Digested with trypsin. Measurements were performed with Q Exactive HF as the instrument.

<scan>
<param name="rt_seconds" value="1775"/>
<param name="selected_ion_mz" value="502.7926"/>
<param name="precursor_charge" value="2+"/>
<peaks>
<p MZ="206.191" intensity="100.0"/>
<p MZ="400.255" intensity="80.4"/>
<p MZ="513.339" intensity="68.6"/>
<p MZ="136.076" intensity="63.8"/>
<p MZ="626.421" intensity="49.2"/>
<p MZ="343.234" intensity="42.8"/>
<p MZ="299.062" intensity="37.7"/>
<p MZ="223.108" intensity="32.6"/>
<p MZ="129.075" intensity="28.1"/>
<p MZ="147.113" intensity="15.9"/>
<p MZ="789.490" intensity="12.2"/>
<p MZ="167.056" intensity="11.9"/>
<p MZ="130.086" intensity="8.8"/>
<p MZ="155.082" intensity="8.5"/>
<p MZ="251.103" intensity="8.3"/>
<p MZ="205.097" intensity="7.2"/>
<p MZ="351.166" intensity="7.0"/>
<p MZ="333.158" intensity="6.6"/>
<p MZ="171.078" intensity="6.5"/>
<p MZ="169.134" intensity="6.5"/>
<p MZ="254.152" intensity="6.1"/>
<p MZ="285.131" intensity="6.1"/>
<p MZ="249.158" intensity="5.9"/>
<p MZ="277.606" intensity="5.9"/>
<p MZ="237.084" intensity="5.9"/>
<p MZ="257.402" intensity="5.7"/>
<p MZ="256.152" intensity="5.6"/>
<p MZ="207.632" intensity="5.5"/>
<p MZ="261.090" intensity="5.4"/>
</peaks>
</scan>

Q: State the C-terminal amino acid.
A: Lysine, i.e. K.

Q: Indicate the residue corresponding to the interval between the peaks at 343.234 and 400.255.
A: That is a gap of 57.021, so it matches glycine (G) (residue mass 57.021).

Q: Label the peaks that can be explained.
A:
ion	m/z
y4+	400.255
y5+	513.339
imm. Y	136.076
y6+	626.421
y3+	343.234
internal-SY-CO	223.108
y1+	147.113
y7+	789.490
y1-NH3+	130.086
internal-GP	155.082
internal-SY	251.103
internal-GPV	254.152

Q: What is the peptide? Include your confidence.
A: AGSYIIGPVK - almost certain, 99%

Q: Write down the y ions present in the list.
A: y1, y3, y4, y5, y6 and y7.

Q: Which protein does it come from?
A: Bifunctional protein GlmU (PF0235, Q8U459), residues 265 to 274.

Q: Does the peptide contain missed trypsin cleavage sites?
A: None were missed.